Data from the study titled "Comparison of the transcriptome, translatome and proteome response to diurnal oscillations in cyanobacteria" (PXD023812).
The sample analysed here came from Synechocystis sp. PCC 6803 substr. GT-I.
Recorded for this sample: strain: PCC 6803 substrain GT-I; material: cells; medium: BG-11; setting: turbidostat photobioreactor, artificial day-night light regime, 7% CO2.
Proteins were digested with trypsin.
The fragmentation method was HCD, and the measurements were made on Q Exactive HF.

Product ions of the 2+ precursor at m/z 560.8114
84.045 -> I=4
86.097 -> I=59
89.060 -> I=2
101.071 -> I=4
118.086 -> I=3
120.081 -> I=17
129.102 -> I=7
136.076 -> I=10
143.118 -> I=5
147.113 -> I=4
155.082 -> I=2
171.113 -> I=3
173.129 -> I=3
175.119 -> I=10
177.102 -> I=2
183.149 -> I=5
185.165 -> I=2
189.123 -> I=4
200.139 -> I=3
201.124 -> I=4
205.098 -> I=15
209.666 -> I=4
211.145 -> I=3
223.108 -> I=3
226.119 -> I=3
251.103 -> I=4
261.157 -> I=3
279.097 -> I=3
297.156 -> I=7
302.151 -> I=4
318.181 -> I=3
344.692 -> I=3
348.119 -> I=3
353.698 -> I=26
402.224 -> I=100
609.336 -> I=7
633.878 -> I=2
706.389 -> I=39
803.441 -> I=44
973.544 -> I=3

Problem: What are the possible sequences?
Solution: {"FGLPPGTIYR": "99%"}

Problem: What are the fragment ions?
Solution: y_1 175.119 | y_5 609.336 | y_6 706.389 | y_6 2+ 353.698 | y_7 803.441 | y_7 2+ 402.224 | y_9 973.544 | b_2 205.098 | b_3 318.181 | y_6-H2O 2+ 344.692 | a_2 177.102 | int(GL-CO) 143.118 | int(PG) 155.082 | int(GL) 171.113 | int(LP-CO) 183.149 | int(LP) 211.145 | immonium L/I 86.097 | immonium F 120.081 | immonium Y 136.076

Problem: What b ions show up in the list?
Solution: b2 and b3.

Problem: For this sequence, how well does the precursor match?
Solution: m/z calculated: 560.8111. Resulting error: +0.5 ppm.

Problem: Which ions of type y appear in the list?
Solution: y1, y5, y6, y7 and y9.